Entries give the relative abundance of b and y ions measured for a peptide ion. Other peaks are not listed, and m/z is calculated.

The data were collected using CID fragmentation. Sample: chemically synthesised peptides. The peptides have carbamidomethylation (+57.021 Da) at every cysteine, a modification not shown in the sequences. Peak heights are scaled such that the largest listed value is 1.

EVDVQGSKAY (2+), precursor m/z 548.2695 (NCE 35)
- 182.081[0.415] y1
- 229.118[0.057] b2
- 253.118[0.245] y2
- 327.166[0.038] y6^2
- 344.145[0.094] b3
- 376.701[0.038] y7^2
- 381.213[0.189] y3
- 422.214[0.019] b8^2
- 434.214[0.132] y8^2
- 443.214[0.208] b4
- 457.733[0.302] b9^2
- 468.245[0.094] y4
- 483.748[0.132] y9^2
- 525.267[1.000] y5
- 571.272[0.113] b5
- 653.325[0.509] y6
- 715.326[0.057] b7
- 752.394[0.057] y7
- 843.421[0.208] b8
- 867.421[0.245] y8
- 914.458[0.472] b9

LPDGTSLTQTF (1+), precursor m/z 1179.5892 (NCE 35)
- 395.193[0.041] y3
- 484.240[0.112] b5
- 496.240[0.071] y4
- 571.272[0.245] b6
- 609.324[0.061] y5
- 684.356[0.418] b7
- 696.356[0.071] y6
- 785.404[0.326] b8
- 797.404[0.041] y7
- 854.425[0.153] y8
- 913.463[1.000] b9
- 969.452[0.133] y9
- 1014.510[0.684] b10
- 1066.505[0.633] y10

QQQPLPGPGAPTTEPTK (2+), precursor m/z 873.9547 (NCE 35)
- 345.213[0.050] y3
- 385.183[0.040] b3
- 576.798[0.200] y12^2
- 595.320[0.050] b5
- 681.867[0.130] y14^2
- 745.896[0.060] y15^2
- 749.394[0.010] b7
- 773.404[0.160] y7
- 809.925[0.060] y16^2
- 844.441[0.020] y8
- 974.505[0.050] b10
- 998.515[0.090] y10
- 1055.537[0.040] y11
- 1152.589[1.000] y12
- 1265.674[0.010] y13
- 1362.726[0.270] y14
- 1402.696[0.040] b14
- 1490.785[0.020] y15

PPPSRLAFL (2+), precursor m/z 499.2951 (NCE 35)
- 195.113[0.020] b2
- 279.170[0.020] y2
- 360.214[0.030] b7^2
- 402.242[0.160] y7^2
- 433.748[0.420] b8^2
- 450.769[1.000] y8^2
- 706.425[0.010] y6
- 719.420[0.020] b7
- 803.477[0.280] y7
- 866.488[0.040] b8
- 900.530[0.070] y8

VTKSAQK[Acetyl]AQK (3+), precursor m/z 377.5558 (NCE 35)
- 147.113[0.030] y1
- 201.123[0.120] b2
- 258.661[0.030] y4^2
- 275.171[0.020] y2
- 308.177[0.040] b6^2
- 322.690[0.010] y5^2
- 329.218[0.010] b3
- 346.208[0.080] y3
- 358.208[0.010] y6^2
- 393.229[0.040] b7^2
- 428.748[0.060] b8^2
- 465.772[0.560] y8^2
- 492.777[0.020] b9^2
- 516.314[1.000] y4
- 615.346[0.010] b6
- 802.442[0.020] y7

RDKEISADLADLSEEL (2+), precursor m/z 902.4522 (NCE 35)
- 272.135[0.030] b2
- 390.187[0.030] y3
- 400.230[0.060] b3
- 458.230[0.040] b8^2
- 477.219[0.050] y4
- 514.772[0.040] b9^2
- 529.273[0.110] b4
- 550.291[0.020] b10^2
- 590.303[0.140] y5
- 607.804[0.230] b11^2
- 642.357[0.310] b5
- 664.346[0.080] b12^2
- 705.330[0.060] y6
- 707.862[0.090] b13^2
- 729.389[0.080] b6
- 766.888[0.040] y14^2
- 772.384[0.370] b14^2
- 776.367[0.050] y7
- 800.426[0.200] b7
- 824.402[0.030] y15^2
- 836.905[1.000] b15^2
- 889.451[0.150] y8
- 915.453[0.630] b8
- 1004.478[0.030] y9
- 1028.537[0.360] b9
- 1075.515[0.020] y10
- 1099.574[0.490] b10
- 1162.547[0.070] y11
- 1214.601[0.800] b11
- 1275.631[0.040] y12
- 1327.685[0.390] b12
- 1404.674[0.030] y13
- 1414.717[0.080] b13
- 1532.769[0.060] y14
- 1543.760[0.040] b14

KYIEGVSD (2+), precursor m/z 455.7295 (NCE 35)
- 134.045[0.050] y1
- 221.077[0.660] y2
- 292.166[0.020] b2
- 320.145[0.010] y3
- 345.695[0.010] b6^2
- 377.167[0.140] y4
- 389.211[0.060] b7^2
- 405.250[0.170] b3
- 506.209[0.190] y5
- 534.292[0.210] b4
- 591.314[0.030] b5
- 619.293[0.030] y6
- 690.382[1.000] b6
- 777.414[0.260] b7
- 782.357[0.040] y7

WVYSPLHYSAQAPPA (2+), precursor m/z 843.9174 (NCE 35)
- 284.160[0.540] y3
- 355.198[0.130] y4
- 483.256[0.020] y5
- 536.250[0.050] b4
- 554.293[0.010] y6
- 619.812[0.020] y12^2
- 641.325[0.020] y7
- 666.822[0.030] b11^2
- 702.341[0.060] b12^2
- 750.867[0.160] b13^2
- 799.394[0.060] b14^2
- 804.389[0.050] y8
- 883.446[0.020] b7
- 1046.509[0.010] b8
- 1133.542[0.050] b9
- 1151.584[0.100] y11
- 1204.579[0.040] b10
- 1332.637[0.180] b11
- 1403.674[1.000] b12

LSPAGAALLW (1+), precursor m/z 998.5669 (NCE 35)
- 369.213[0.010] b4
- 426.235[0.030] b5
- 497.272[0.030] b6
- 568.309[0.150] b7
- 630.361[0.020] y6
- 681.393[0.560] b8
- 794.477[1.000] b9
- 798.451[0.410] y8

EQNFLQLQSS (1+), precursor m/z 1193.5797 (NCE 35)
- 562.283[0.162] y5
- 632.304[0.162] b5
- 675.367[0.112] y6
- 760.362[0.350] b6
- 822.436[0.050] y7
- 873.446[0.837] b7
- 936.479[0.137] y8
- 1001.505[1.000] b8
- 1064.537[0.025] y9
- 1088.537[0.712] b9

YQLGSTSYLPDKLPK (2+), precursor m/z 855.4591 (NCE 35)
- 244.166[0.060] y2
- 292.129[0.180] b2
- 357.250[0.080] y3
- 405.213[0.070] b3
- 462.235[0.030] b4
- 485.345[0.290] y4
- 487.289[0.010] y8^2
- 530.805[0.040] y9^2
- 549.267[0.050] b5
- 581.329[0.030] y10^2
- 600.372[0.030] y5
- 624.845[0.030] y11^2
- 650.314[0.030] b6
- 653.356[0.160] y12^2
- 677.338[0.030] b12^2
- 697.424[1.000] y6
- 709.898[0.900] y13^2
- 733.880[0.020] b13^2
- 737.346[0.030] b7
- 773.927[0.080] y14^2
- 782.406[0.020] b14^2
- 810.508[0.390] y7
- 900.410[0.070] b8
- 973.572[0.290] y8
- 1013.494[0.190] b9
- 1060.604[0.420] y9
- 1161.651[0.310] y10
- 1225.573[0.150] b11
- 1248.683[0.190] y11
- 1305.705[0.500] y12
- 1353.668[0.070] b12
- 1418.789[0.490] y13
- 1466.753[0.620] b13